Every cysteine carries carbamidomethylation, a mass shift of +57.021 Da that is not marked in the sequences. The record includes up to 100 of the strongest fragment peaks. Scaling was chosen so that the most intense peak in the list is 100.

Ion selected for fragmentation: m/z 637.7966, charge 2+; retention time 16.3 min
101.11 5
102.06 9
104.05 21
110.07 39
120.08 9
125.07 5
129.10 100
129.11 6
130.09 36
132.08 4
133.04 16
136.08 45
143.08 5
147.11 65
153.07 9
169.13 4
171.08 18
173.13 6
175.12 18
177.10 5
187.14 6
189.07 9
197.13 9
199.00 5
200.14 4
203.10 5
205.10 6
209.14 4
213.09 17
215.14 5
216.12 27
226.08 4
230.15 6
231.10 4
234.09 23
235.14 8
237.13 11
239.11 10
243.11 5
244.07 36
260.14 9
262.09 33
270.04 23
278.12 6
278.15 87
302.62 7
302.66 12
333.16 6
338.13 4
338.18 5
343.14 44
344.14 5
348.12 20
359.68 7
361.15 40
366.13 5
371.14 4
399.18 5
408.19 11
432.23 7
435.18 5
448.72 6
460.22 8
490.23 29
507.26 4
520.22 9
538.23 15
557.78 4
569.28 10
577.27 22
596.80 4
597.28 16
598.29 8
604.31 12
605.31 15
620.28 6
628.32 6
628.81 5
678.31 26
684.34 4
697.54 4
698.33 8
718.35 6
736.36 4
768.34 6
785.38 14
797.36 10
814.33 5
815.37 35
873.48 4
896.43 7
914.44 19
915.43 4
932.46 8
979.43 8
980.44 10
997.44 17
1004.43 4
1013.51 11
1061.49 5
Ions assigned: 101.11 [immonium K]; 104.05 [immonium M]; 110.07 [immonium H]; 129.10 [y1-18]; 130.09 [y1-17]; 133.04 [a1]; 147.11 [y1]; 209.14 [int VH-28]; 213.09 [int PD]; 234.09 [a2]; 237.13 [int VH]; 239.11 [int HT]; 244.07 [b2-18]; 260.14 [y2-18]; 262.09 [b2]; 278.15 [y2]; 333.16 [a3]; 338.18 [int VHT]; 343.14 [b3-18]; 361.15 [b3]; 399.18 [y7-18(2+)]; 408.19 [y7(2+)]; 432.23 [a4]; 448.72 [y8-18(2+)]; 460.22 [b4]; 490.23 [y4]; 507.26 [y9(2+)]; 557.78 [y10(2+)]; 569.28 [a5]; 577.27 [y5]; 597.28 [b5]; 678.31 [y6]; 698.33 [b6]; 797.36 [y7-18]; 815.37 [y7]; 896.43 [y8-18]; 914.44 [y8]; 979.43 [b9-18]; 997.44 [b9]; 1013.51 [y9]
Best hit: CTVVHTSPDMK (confidence 99%)
Molecular formula: C52H87N15O18S2 | Error: -0.7 ppm | Bonds covered: 9 of 10 | Protein match: Translation initiation factor eIF2B subunit epsilon (EmuJ_001094700, A0A068YLY1) | Protein's organism: Echinococcus multilocularis | Residues the ladder does not order: P8-D9

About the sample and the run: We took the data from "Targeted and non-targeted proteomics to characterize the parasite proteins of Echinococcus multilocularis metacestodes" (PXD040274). The sample was prepared from Echinococcus multilocularis. Sample details: material: metacestode vesicle tissue; method: nanoLC C18, Q Exactive, data-dependent label-free. Digestion enzyme: trypsin. How were the ions fragmented? By HCD.